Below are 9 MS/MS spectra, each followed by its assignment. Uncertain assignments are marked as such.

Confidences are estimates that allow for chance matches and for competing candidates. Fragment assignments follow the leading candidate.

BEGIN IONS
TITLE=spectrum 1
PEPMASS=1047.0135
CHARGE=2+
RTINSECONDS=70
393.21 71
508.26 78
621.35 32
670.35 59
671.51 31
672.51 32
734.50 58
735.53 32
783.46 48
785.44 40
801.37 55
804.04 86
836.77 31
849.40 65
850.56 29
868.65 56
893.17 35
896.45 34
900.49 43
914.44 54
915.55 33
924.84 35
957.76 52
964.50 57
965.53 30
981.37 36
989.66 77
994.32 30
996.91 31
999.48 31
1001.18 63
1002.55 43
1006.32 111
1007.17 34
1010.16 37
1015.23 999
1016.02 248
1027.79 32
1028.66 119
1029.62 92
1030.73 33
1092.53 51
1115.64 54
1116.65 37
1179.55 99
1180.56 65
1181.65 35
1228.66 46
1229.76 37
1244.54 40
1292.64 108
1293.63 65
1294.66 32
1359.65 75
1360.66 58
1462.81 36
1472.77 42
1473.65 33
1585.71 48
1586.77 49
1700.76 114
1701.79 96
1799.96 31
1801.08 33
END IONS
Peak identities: y3 at 393.21 | y4 at 508.26 | y5 at 621.35 | y6 at 734.50 | y7 at 849.40 | y8 at 964.50 | y9 at 1092.53 | y10 at 1179.55 | y11 at 1292.64 | y13 at 1462.81 | y15^2 at 804.04 | y18^2 at 989.66 | b8 at 801.37 | b9 at 914.44 | b12 at 1244.54 | b13 at 1359.65 | b14 at 1472.77 | b15 at 1585.71 | b16 at 1700.76 | b17 at 1799.96 | b7-H2O at 670.35 | b8-H2O at 783.46 | b9-H2O at 896.45 | b7-H2O+i at 671.51 | y6+i at 735.53 | y7+i at 850.56 | b9+i at 915.55 | y8+i at 965.53 | y10+i at 1180.56 | y11+i at 1293.63 | b13+i at 1360.66 | b14+i at 1473.65 | b15+i at 1586.77 | b16+i at 1701.79 | b17+i at 1801.08
Likeliest peptide: DEIEGSGILSKDDIIDVM[+15.9949]K, probability 99%
Formula: C88H149N21O35S; Calculated mass: 2092.0246 Da

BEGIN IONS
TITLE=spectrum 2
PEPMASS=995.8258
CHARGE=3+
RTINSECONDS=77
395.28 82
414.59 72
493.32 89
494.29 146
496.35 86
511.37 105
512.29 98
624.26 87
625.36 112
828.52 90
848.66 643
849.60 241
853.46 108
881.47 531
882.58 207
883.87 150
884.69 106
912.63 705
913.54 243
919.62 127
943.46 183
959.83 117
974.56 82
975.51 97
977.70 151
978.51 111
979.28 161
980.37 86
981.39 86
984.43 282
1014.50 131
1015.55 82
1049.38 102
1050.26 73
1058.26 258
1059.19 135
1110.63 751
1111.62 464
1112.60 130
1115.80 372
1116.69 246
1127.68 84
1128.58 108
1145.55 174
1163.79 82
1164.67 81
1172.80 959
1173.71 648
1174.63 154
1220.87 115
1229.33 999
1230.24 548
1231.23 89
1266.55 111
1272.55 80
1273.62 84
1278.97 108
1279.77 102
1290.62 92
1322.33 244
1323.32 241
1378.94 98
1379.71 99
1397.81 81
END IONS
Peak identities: y4 at 496.35 | y7 at 828.52 | y7^2 at 414.59 | y8 at 943.46 | y9 at 1014.50 | y10 at 1127.68 | y16^2 at 848.66 | y17^2 at 883.87 | y18^2 at 912.63 | y20^2 at 1058.26 | y21^2 at 1115.80 | y22^2 at 1172.80 | y23^2 at 1229.33 | y24^2 at 1278.97 | y25^2 at 1322.33 | y26^2 at 1378.94 | y26^3 at 919.62 | b12 at 1290.62 | y10-NH3 at 1110.63 | b5-H2O at 511.37 | b6-NH3 at 625.36 | b8-H2O at 853.46 | b10-NH3 at 1145.55 | b12-H2O at 1272.55 | b12-NH3 at 1273.62 | b19-H2O^2 at 977.70 | y9+i at 1015.55 | y10-NH3+i at 1111.62
Likeliest peptide: QTLSVINDQYGAPTGAELLADC[+57.0215]TAHAIR, probability 99%
Formula: C127H205N37O44S; Calculated mass: 2984.4662 Da

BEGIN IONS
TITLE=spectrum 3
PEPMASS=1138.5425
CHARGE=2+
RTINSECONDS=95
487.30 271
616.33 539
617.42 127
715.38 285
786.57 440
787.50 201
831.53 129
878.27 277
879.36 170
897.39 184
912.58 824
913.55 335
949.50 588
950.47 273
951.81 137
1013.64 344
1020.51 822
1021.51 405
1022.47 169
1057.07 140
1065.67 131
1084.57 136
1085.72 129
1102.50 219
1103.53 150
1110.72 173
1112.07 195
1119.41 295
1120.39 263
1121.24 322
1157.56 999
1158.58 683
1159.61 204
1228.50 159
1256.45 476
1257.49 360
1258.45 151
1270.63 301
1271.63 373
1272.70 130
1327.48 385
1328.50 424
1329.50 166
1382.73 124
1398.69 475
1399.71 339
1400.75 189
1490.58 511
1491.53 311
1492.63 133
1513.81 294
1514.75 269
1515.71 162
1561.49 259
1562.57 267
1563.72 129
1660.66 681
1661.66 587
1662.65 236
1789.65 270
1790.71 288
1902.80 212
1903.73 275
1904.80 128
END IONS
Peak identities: y4 at 487.30 | y5 at 616.33 | y6 at 715.38 | y7 at 786.57 | y8 at 949.50 | y9 at 1020.51 | y10 at 1157.56 | y11 at 1270.63 | y12 at 1398.69 | y13 at 1513.81 | y15^2 at 912.58 | y17^2 at 1013.64 | y18^2 at 1057.07 | b7 at 878.27 | b9 at 1119.41 | b10 at 1256.45 | b11 at 1327.48 | b12 at 1490.58 | b13 at 1561.49 | b14 at 1660.66 | b15 at 1789.65 | b16 at 1902.80 | b18^2 at 1065.67 | a10 at 1228.50 | y5+i at 617.42 | y7+i at 787.50 | b7+i at 879.36 | y8+i at 950.47 | y9+i at 1021.51 | b9+i at 1120.39 | y10+i at 1158.58 | b10+i at 1257.49 | y12+i at 1399.71 | b12+i at 1491.53 | y13+i at 1514.75 | b13+i at 1562.57 | b14+i at 1661.66 | b15+i at 1790.71 | b16+i at 1903.73
Likeliest peptide: YSSDYFDQLHAYAVELINK, probability 99%
Formula: C105H150N24O33; Calculated mass: 2275.0797 Da

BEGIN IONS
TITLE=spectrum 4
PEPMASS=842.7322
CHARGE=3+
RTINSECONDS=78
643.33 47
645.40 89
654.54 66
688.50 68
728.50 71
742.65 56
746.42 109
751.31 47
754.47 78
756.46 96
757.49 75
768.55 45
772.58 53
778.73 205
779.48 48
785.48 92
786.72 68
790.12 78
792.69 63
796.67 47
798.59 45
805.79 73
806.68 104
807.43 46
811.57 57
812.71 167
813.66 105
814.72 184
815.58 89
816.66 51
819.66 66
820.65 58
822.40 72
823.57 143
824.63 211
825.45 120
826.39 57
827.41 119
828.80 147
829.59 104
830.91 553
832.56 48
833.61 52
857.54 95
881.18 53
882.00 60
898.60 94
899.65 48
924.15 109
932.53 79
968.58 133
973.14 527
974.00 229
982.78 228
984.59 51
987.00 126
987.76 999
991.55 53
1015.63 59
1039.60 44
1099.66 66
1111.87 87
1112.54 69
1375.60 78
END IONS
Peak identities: y5 at 645.40 | y6 at 746.42 | y9 at 991.55 | b9 at 984.59 | b10 at 1099.66 | b12 at 1375.60 | b12^2 at 688.50 | b13^2 at 768.55 | b20^2 at 1111.87
Likeliest peptide: IPLLQNGTFDFEC[+57.0215]GSTTNNLER, probability 90%
Formula: C108H168N30O38S; Calculated mass: 2525.1857 Da

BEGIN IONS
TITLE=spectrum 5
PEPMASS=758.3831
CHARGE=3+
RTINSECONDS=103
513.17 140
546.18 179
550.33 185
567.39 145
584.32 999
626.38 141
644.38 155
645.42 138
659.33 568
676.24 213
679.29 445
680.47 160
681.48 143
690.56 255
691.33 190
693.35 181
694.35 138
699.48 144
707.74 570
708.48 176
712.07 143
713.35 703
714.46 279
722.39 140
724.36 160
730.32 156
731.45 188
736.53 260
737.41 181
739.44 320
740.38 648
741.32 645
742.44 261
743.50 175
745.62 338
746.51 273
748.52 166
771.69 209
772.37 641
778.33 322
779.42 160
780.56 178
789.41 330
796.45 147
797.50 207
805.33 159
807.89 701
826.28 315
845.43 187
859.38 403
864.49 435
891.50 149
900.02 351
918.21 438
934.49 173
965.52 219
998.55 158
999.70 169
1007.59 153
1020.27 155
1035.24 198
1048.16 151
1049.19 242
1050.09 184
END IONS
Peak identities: y5 at 584.32 | y6 at 713.35 | y13^2 at 707.74 | y15^2 at 807.89 | y16^2 at 864.49 | y17^2 at 900.02 | y18^2 at 965.52 | b5 at 546.18 | b7 at 772.37 | b8 at 859.38 | b14^2 at 724.36 | b16^2 at 845.43 | y12^2 or b6 at 659.33 | y6+i at 714.46
Likeliest peptide: DDLMALLSPAAADYLEPIAQR, probability 70% / DDLMALLSPAAADYLEPLAQR, probability 20%

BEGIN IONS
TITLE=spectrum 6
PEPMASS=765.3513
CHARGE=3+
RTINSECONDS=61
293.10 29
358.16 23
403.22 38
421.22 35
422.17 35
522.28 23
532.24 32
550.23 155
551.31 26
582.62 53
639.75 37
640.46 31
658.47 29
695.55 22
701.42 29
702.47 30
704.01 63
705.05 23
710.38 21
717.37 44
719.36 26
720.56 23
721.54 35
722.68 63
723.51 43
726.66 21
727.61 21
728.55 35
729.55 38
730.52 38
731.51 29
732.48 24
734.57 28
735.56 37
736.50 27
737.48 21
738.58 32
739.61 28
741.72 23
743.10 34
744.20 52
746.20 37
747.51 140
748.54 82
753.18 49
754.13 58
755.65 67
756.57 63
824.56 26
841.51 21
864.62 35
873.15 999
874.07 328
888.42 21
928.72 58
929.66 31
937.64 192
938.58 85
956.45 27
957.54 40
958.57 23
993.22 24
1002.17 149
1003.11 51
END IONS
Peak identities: y15^2 at 873.15 | b5 at 550.23 | b8 at 888.42 | a7 at 747.51 | y16^2 or b17^2 at 937.64 | y17^2 or b18-H2O^2 at 1002.17 | b5+i at 551.31
Likeliest peptide: AGYEEPQLQNFGSSHDIM[+15.9949]VR, probability 90%
Formula: C98H148N28O34S; Calculated mass: 2293.0433 Da

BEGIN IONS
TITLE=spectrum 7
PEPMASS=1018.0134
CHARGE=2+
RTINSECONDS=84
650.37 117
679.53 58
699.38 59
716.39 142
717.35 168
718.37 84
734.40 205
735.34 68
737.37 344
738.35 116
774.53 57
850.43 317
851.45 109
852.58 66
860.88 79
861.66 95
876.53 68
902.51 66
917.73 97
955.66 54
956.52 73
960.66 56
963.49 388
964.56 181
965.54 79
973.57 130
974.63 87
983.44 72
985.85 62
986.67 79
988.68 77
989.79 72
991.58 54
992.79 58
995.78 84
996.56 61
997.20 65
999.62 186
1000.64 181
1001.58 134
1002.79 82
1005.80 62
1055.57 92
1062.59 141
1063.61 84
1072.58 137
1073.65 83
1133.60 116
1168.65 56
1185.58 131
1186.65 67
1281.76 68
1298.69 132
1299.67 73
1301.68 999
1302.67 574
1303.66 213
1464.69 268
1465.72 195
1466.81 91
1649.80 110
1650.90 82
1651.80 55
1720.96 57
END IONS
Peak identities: y5 at 650.37 | y6 at 737.37 | y7 at 850.43 | y8 at 963.49 | y9 at 1062.59 | y10 at 1133.60 | y12 at 1301.68 | y13 at 1464.69 | y15 at 1649.80 | y16 at 1720.96 | y16^2 at 860.88 | y17^2 at 917.73 | b7 at 734.40 | b9 at 902.51 | b10 at 973.57 | b11 at 1072.58 | b12 at 1185.58 | b13 at 1298.69 | b7-H2O at 716.39 | b7-NH3 at 717.35 | b10-NH3 at 956.52 | b11-NH3 at 1055.57 | b12-NH3 at 1168.65 | b13-NH3 at 1281.76 | b7-NH3+i at 718.37 | b7+i at 735.34 | y6+i at 738.35 | y7+i at 851.45 | y8+i at 964.56 | b10+i at 974.63 | y9+i at 1063.61 | b11+i at 1073.65 | b13+i at 1299.67 | y12+i at 1302.67 | y13+i at 1465.72 | y15+i at 1650.90
Likeliest peptide: NSIAGQYPAAVILSC[+57.0215]IDSR, probability 99%
Formula: C87H143N25O29S; Calculated mass: 2034.0204 Da

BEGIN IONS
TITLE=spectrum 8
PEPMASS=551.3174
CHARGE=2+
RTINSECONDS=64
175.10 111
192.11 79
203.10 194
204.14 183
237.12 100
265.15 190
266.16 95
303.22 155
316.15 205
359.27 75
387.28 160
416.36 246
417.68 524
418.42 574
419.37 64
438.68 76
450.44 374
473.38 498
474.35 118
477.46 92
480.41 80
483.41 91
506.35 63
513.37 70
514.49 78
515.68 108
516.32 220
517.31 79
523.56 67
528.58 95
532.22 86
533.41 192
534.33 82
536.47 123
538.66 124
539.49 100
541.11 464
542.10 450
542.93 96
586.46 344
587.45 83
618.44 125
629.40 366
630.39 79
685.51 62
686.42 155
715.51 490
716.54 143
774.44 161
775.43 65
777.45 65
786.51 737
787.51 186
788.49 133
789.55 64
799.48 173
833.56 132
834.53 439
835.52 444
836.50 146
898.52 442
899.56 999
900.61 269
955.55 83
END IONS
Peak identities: y2 at 204.14 | y3 at 303.22 | y4 at 416.36 | y5 at 473.38 | y5^2 at 237.12 | y6 at 586.46 | y7 at 715.51 | y8 at 786.51 | y9 at 899.56 | y9^2 at 450.44 | b2 at 203.10 | b3 at 316.15 | b4 at 387.28 | b5 at 516.32 | b6 at 629.40 | b7 at 686.42 | b8 at 799.48 | b9 at 898.52 | b10 at 955.55 | a2 at 175.10 | a4 at 359.27 | y5+i at 474.35 | b5+i at 517.31 | y6+i at 587.45 | b6+i at 630.39 | y7+i at 716.54 | y8+i at 787.51 | y9+i at 900.61
Likeliest peptide: AMLAELGLVGK, probability 50% / AMLAEIGLVGK, probability 50%

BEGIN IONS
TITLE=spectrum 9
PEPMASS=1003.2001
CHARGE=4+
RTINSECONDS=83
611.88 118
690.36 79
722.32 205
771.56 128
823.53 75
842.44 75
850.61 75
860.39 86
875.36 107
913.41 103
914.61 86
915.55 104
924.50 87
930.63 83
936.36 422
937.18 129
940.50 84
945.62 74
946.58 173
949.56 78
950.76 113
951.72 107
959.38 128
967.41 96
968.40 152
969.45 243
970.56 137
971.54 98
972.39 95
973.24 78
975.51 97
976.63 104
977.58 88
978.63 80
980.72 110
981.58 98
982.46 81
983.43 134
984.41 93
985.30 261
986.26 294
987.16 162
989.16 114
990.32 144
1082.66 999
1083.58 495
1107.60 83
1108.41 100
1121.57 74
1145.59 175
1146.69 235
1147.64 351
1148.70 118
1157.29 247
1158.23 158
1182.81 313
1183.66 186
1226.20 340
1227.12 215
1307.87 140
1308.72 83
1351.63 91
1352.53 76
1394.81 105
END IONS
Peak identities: y18^2 at 1082.66 | y20^2 at 1182.81 | y21^2 at 1226.20 | y22^2 at 1307.87 | y24^2 at 1394.81 | b9 at 1121.57
Likeliest peptide: QFQVFNDQNTSSYSAEPQLDVNYYHNDLGPFDTR, probability 90%
Formula: C177H249N47O61; Calculated mass: 4008.7827 Da

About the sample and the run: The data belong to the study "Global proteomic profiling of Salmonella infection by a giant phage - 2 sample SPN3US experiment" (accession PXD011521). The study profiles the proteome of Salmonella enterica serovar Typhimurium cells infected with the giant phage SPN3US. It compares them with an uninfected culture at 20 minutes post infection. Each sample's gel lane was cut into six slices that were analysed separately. Peptides were generated by digestion with trypsin. Acquisition was done on LTQ Orbitrap Velos. Fragment m/z values are accurate only to about 0.5.